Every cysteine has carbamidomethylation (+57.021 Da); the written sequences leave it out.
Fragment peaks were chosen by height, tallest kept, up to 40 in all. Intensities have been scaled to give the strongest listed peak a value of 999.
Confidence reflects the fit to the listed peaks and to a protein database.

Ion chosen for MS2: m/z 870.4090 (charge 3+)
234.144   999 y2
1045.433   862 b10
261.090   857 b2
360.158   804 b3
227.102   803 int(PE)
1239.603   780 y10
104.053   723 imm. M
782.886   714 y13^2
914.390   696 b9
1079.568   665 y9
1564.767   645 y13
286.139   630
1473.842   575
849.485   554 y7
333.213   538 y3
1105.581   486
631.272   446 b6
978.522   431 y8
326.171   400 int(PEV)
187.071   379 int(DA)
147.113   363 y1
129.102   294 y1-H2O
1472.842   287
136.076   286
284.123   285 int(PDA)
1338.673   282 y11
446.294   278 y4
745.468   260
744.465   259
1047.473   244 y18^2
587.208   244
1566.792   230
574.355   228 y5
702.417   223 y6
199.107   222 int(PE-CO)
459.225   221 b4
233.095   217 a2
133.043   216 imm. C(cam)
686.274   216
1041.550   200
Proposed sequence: MEVVGDPDAMPEVCTEFQQIVSK, 0.90
Mods: only the fixed ones; Error: +7.4 ppm; Bond coverage: 18 of 22; Precursor neutral mass: 2608.205 Da; Order not shown by the fragments: M1-E2, P7-A9, P11-E12

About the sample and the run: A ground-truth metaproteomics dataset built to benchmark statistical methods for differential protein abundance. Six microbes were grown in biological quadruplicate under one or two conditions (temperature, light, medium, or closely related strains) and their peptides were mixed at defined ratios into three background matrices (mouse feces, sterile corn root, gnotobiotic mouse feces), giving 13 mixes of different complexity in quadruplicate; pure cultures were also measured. The sample was digested using trypsin. Instrument: Orbitrap Exploris 480, HCD.